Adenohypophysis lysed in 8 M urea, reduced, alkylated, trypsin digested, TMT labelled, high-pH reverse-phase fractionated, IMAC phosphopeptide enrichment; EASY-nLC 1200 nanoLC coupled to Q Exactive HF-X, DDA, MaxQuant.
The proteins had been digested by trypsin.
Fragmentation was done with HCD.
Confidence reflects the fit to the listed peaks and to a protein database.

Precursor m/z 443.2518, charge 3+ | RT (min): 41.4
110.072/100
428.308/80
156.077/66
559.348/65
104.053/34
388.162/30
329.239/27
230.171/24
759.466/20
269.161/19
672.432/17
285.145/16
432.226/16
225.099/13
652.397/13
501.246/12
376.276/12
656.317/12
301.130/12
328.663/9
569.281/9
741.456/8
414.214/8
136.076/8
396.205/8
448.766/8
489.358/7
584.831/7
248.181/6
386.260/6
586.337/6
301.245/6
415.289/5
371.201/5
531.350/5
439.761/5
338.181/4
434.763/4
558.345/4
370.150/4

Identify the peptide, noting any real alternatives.
(tmt)-VVMLSHYIH [99%]

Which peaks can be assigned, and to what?
104.053 is imm. M, 110.072 is imm. H, 136.076 is imm. Y, 156.077 is y1, 225.099 is SH internal, 230.171 is tag ion, 269.161 is y2, 285.145 is y4++, 301.130 is HY internal, 301.245 is a1, 328.663 is y5++, 329.239 is b1, 338.181 is LSH internal, 370.150 is SHY-H2O internal, 388.162 is SHY internal, 414.214 is y3-H2O, 428.308 is b2, 432.226 is y3, 439.761 is b6-H2O++, 448.766 is b6++, 501.246 is LSHY internal, 531.350 is a3, 559.348 is b3, 569.281 is y4, 656.317 is y5, 672.432 is b4, 741.456 is b5-H2O, 759.466 is b5